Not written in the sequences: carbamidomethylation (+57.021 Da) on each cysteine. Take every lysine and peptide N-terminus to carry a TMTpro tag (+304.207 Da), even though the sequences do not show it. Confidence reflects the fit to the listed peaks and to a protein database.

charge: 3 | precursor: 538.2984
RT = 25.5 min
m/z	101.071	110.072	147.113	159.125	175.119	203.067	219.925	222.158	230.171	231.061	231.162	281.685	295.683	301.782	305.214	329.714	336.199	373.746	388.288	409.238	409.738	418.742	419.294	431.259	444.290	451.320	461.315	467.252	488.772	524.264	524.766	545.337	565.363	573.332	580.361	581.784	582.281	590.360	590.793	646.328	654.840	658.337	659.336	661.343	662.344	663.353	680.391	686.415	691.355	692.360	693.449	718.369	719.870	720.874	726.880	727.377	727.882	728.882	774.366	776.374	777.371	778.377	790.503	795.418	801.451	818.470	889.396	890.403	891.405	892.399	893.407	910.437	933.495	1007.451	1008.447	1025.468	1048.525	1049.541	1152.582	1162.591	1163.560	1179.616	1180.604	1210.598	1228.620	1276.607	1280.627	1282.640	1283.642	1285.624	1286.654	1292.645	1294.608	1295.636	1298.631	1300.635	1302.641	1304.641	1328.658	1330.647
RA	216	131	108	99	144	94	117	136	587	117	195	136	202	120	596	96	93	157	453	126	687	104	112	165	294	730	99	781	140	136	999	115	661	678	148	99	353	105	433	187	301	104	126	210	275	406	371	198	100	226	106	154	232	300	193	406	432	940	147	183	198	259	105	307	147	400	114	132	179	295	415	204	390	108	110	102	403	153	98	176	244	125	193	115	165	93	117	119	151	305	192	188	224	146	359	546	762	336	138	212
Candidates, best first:
  REIDDDNK | 0.99
Modified residues: only the fixed ones
Calculated monoisotopic mass: 1611.8713 Da
Mass error: +1.3 ppm
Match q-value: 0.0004
Measured neutral mass: 1611.873 Da
Fragment assignments: 451.320 is y1; 565.363 is y2; 680.391 is y3; 795.418 is y4; 910.437 is y5; 1152.582 is y7; 461.315 is b1; 231.162 is b1++; 590.360 is b2; 295.683 is b2++; 818.470 is b4; 409.738 is b4++; 933.495 is b5; 467.252 is b5++; 1048.525 is b6; 524.766 is b6++; 581.784 is b7++; 573.332 is b2-NH3; 686.415 is b3-NH3; 305.214 is tag ion

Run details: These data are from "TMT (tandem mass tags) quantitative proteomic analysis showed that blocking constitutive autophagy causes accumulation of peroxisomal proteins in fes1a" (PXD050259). The sample under study is from Arabidopsis thaliana. Sample details: material: seedlings; medium: MS solid medium. Protein cleavage by trypsin. Acquired on Q Exactive HF with HCD.